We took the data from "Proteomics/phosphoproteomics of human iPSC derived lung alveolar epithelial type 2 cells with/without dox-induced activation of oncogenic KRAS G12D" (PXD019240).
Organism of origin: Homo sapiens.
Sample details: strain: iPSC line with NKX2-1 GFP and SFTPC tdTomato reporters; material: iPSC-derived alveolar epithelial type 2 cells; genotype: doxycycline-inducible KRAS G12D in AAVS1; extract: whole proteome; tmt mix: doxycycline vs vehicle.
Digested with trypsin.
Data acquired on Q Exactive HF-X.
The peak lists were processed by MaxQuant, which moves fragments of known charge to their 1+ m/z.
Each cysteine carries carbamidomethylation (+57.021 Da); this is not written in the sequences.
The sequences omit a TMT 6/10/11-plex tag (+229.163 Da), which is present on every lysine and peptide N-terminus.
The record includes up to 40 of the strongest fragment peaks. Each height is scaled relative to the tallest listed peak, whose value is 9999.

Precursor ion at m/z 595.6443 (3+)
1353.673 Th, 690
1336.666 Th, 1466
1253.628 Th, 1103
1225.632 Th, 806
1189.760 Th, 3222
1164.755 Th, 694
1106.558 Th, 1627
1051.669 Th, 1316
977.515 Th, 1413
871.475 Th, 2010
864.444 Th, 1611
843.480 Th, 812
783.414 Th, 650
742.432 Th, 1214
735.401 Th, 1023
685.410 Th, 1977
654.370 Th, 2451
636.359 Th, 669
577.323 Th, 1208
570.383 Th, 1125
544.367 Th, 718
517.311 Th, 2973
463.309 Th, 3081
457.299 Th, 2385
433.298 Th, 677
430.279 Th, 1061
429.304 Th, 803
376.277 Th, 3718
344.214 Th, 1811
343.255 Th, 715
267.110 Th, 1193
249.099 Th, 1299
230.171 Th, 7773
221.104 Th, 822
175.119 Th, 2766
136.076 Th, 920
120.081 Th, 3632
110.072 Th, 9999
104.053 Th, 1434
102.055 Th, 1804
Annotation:
ion	m/z
imm H	110.072
whole tag	230.171
y5	517.311
y1	175.119
y6	654.370
b2	457.299
b6	871.475
b4	685.410
b1	344.214
imm E	102.055
imm M	104.053
internal-EH-H2O	249.099
b5	742.432
internal-EH	267.110
b3	570.383
y4	430.279
a6	843.480
a2	429.304
y6-H2O	636.359
y7	783.414
Assignment: NLLDGEMEHSAALR - 0.99
Calculated monoisotopic mass: 1783.9090 Da
Precursor error: +1.2 ppm
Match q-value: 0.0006
From protein: Sorting nexin-29 (SNX29, Q8TEQ0)
Location: 493-506
Species: Homo sapiens
Measured neutral mass: 1783.911 Da